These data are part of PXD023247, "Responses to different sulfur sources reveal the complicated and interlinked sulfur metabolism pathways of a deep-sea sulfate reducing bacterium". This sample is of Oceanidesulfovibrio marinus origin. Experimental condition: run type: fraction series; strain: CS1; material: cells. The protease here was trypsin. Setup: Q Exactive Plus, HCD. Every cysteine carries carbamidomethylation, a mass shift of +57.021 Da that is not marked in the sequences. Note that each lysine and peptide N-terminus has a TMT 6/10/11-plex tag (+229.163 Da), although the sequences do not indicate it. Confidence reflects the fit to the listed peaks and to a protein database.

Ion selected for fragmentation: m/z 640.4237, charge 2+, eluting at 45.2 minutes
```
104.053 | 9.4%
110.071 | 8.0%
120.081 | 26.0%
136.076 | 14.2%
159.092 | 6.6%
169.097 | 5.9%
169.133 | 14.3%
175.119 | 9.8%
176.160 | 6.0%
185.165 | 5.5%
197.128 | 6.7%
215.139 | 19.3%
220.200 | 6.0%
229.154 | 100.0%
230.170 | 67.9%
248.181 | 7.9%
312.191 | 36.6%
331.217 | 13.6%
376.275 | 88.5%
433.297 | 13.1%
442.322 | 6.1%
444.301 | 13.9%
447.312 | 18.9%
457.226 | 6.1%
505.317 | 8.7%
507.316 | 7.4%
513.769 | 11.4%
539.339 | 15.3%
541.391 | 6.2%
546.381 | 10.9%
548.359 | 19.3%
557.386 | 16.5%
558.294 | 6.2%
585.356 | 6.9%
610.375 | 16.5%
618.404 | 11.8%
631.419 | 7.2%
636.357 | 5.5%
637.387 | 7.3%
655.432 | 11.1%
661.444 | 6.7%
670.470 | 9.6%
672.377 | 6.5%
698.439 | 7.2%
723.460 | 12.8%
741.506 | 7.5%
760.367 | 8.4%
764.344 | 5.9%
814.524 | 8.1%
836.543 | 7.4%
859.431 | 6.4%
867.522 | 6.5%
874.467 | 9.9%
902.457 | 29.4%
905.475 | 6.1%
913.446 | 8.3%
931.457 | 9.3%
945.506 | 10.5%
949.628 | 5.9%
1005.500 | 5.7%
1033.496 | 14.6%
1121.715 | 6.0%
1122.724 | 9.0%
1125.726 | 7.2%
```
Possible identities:
- TLLLAYK, 99%
Mods: only the fixed ones; Precursor mass error: +0.9 ppm; Matched intensity: 33%; Bond coverage: 6 of 6; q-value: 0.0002; Protein match: ABC transporter permease (DQK91_15770, A0A6P1ZDB7); Location: 4-10; Measured neutral mass: 1278.833 Da; Order taken from the database: none
Annotation: imm(Y) = 136.08 | intact tag = 230.17 | b1 = 331.22 | y1 = 376.28 | b2 = 444.30 | y2 = 539.34 | b3 = 557.39 | y3 = 610.38 | precursor-H2O++ = 631.42 | b4 = 670.47 | y4 = 723.46 | b5 = 741.51 | y5 = 836.54 | y6 = 949.63